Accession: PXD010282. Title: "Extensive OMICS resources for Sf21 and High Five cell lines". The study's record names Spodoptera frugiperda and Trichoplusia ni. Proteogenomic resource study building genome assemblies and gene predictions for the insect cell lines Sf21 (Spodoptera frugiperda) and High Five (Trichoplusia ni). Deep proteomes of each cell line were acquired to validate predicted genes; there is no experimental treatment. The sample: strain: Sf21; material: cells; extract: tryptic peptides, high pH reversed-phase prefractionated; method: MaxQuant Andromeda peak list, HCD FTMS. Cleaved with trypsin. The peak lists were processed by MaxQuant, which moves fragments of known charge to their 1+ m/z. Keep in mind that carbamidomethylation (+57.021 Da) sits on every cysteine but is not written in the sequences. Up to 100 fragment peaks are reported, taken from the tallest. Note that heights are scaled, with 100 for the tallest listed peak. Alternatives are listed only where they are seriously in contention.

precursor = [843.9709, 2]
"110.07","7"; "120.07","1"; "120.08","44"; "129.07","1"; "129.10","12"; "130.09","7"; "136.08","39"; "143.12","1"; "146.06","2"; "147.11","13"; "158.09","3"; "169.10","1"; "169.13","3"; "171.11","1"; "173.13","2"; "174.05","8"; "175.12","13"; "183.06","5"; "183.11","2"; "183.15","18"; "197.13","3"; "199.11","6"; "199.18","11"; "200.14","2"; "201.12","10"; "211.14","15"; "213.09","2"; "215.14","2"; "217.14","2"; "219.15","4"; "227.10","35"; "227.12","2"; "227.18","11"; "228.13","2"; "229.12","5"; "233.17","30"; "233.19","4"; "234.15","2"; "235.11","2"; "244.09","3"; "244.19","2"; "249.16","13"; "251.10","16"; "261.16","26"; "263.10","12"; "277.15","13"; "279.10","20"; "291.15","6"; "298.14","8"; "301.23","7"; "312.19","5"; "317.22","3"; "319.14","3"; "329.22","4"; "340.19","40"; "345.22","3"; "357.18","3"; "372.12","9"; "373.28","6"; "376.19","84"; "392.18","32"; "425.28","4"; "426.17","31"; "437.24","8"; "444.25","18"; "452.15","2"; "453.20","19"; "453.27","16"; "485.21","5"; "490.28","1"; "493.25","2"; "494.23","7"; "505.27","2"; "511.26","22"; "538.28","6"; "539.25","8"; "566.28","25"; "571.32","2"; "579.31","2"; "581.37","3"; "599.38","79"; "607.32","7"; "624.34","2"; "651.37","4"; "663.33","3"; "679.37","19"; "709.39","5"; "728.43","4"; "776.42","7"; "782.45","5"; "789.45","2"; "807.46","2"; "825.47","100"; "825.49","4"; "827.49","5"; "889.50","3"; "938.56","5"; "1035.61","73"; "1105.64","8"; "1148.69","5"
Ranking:
- LFDYLPIPEPEILK - 0.99
Formula: C83H127N15O22
Mass error: -0.5 ppm
Share of listed intensity explained: 78%
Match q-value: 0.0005
Observed mass: 1685.927 Da
Cleavage: one end was not made by the enzyme
Residues the ladder does not order: L1-F2, P8-E9, P10-E11
Assigned peaks:
y1	147.11
y3	373.28
y5	599.38
y7	825.47
y8	938.56
y9	1035.61
y10	1148.69
b2	261.16
b3	376.19
b4	539.25
y1-H2O	129.10
y1-NH3	130.09
y7-H2O	807.46
a2	233.17
a4	511.26
int. LP-CO	183.15
int. PE-CO	199.11
int. IL-CO	199.18
int. LP	211.14
int. PE	227.10
int. IL	227.18
int. FD-CO	235.11
int. YL-CO	249.16
int. DY-CO	251.10
int. FD	263.10
int. YL	277.15
int. DY	279.10
int. IPE	340.19
int. DYL	392.18
int. FDY	426.17
int. PIPE	437.24
int. PEPE	453.20
int. PEIL	453.27
int. PEPEI	566.28
int. PIPEPE	663.33
int. PEPEIL	679.37
Imm-F	120.08
Imm-Y	136.08